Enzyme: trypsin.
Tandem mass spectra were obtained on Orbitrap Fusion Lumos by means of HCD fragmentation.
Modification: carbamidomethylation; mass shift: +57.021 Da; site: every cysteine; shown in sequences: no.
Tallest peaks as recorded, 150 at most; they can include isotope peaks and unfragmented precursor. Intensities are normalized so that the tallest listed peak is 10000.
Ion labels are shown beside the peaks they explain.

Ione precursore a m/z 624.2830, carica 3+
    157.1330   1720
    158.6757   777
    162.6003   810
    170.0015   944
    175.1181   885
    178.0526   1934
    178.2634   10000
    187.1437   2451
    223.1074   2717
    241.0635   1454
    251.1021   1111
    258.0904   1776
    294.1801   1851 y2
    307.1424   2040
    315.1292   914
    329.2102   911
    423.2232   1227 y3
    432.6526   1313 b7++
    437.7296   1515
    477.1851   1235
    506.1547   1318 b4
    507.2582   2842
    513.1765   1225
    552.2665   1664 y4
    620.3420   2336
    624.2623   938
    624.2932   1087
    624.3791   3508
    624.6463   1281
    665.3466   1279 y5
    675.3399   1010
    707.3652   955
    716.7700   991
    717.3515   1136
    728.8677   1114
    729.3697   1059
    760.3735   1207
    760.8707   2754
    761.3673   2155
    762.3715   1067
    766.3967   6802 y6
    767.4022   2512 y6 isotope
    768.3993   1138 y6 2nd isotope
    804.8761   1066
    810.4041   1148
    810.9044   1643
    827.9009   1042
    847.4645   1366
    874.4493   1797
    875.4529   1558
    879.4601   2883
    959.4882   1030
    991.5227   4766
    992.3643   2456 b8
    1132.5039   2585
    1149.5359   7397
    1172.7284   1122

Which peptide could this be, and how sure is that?
M(ox)DQDKDDQITLEEFK
Certainty: very high, 99%
Next best: -